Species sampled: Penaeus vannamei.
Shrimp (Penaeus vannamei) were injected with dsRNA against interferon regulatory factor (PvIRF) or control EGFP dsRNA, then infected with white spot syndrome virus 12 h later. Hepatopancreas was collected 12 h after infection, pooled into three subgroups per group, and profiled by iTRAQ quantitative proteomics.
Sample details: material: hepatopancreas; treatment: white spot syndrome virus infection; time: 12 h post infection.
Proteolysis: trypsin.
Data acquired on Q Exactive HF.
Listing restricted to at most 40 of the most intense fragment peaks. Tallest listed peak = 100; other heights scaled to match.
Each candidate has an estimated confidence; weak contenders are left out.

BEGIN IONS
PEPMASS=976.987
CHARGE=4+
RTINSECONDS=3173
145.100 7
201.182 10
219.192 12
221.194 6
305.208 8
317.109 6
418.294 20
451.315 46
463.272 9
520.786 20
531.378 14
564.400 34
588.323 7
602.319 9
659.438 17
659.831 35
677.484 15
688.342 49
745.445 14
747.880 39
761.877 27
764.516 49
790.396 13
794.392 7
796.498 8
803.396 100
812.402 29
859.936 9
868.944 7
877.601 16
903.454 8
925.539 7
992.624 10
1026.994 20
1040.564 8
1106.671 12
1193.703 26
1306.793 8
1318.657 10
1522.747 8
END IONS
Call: [iTRAQ8plex]-LISYDDDEDDFIEADC[Carbamidomethyl]DVK[iTRAQ8plex]PM[Oxidation]ETLK[iTRAQ8plex]
ID confidence: 60%
Neutral mass: 3903.919 Da
Fragment assignments: y1 451.32, y2 564.40, b1 418.29, b2 531.38